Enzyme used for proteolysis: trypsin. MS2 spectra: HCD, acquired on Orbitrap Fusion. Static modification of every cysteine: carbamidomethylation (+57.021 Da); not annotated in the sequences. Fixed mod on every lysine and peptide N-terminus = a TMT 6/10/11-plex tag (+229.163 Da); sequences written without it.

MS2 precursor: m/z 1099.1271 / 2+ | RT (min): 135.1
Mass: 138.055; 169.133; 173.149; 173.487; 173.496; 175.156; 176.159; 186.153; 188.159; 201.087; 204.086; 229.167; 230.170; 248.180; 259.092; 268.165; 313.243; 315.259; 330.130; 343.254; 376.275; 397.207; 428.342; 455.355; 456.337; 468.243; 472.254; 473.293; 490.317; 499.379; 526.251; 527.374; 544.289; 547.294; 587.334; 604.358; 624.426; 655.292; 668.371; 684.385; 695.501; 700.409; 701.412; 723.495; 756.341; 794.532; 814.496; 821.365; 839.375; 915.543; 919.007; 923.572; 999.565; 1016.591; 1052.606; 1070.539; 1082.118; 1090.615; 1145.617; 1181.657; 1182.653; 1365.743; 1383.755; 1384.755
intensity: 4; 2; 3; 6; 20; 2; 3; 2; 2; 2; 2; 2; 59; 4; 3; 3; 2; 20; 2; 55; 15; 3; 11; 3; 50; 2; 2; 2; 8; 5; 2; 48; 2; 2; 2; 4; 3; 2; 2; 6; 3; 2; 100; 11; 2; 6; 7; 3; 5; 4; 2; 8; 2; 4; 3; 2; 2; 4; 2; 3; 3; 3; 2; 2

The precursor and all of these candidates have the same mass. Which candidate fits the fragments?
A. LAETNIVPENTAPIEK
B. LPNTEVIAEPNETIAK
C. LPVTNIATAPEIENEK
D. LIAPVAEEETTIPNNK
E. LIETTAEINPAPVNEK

The answer is D, LIAPVAEEETTIPNNK. Ion types: b and y; matched: 2 for A, 2 for B, 2 for C, 17 for D and 3 for E.

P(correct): 0.99
Marked peaks:
m/z 376.275: y(1)
m/z 490.317: y(2)
m/z 604.358: y(3)
m/z 701.412: y(4)
m/z 814.496: y(5)
m/z 915.543: y(6)
m/z 1016.591: y(7)
m/z 343.254: b(1)
m/z 456.337: b(2)
m/z 527.374: b(3)
m/z 624.426: b(4)
m/z 723.495: b(5)
m/z 794.532: b(6)
m/z 923.572: b(7)
m/z 1052.606: b(8)
m/z 1181.657: b(9)
m/z 1383.755: b(11)
m/z 473.293: y(2)-NH3
m/z 587.334: y(3)-NH3
m/z 684.385: y(4)-NH3
m/z 999.565: y(7)-NH3
m/z 1365.743: b(11)-H2O
m/z 315.259: a(1)
m/z 428.342: a(2)
m/z 499.379: a(3)
m/z 695.501: a(5)
m/z 1090.615: precursor-NH3^2
m/z 201.087: int(AE)
m/z 259.092: int(EE)
m/z 268.165: int(APV)
m/z 330.130: int(AEE)
m/z 397.207: int(PVAE)
m/z 526.251: int(PVAEE)
m/z 655.292: int(PVAEEE)
m/z 230.170: tag ion
m/z 1182.653: b(9) iso1
m/z 1384.755: b(11) iso1